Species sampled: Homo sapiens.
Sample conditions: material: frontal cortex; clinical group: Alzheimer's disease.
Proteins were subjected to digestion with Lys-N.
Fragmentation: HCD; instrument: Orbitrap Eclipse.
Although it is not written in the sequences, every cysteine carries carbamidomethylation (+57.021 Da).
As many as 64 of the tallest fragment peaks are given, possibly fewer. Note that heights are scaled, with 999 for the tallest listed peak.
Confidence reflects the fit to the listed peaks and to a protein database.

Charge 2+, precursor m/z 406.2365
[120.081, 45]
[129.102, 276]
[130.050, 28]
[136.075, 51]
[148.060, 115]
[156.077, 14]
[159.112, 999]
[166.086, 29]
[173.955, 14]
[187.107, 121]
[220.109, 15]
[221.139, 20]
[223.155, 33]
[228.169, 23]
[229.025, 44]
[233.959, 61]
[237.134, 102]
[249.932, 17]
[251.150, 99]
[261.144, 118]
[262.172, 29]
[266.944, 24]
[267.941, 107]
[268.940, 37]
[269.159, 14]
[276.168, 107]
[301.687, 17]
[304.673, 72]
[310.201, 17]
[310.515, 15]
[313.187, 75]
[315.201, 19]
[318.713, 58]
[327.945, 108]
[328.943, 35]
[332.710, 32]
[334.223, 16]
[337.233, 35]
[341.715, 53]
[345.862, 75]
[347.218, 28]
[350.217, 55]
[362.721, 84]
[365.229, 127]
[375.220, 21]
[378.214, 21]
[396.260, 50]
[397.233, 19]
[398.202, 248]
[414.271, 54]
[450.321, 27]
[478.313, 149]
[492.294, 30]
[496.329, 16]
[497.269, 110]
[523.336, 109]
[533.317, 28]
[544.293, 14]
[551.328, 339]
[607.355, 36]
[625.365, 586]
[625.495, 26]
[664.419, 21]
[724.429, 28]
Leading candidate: SVKVHLE - 0.99
Mods: none; Molecular formula: C36H62N10O11; Calculated mass: 810.4600 Da; Precursor error: -1.9 ppm; Backbone bonds with an ion: 6 of 6; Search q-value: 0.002; Source protein: Neurofilament medium polypeptide (NEFM, P07197); Species: Homo sapiens; Neutral mass: 810.458 Da; Termini: one end was not made by the enzyme; Residues whose order the peaks leave open: none
Ions assigned:
159.11 a_2+
625.37 y_5+
551.33 b_5+
398.20 y_3+
478.31 int KVHL
365.23 int KVH
187.11 b_2+
261.14 y_2+
148.06 y_1+
497.27 y_4+
523.34 a_5+
276.17 b_5++
237.13 int VH
251.15 int HL
362.72 y_6++
313.19 y_5++
304.67 y_5-NH3++
350.22 int VHL
414.27 b_4+
396.26 b_4-H2O+
607.36 y_5-H2O+
223.16 int HL-CO
332.71 b_6++
724.43 y_6+
533.32 b_5-H2O+
130.05 y_1-H2O+
228.17 int VK
397.23 precursor-H2O++
315.20 b_3+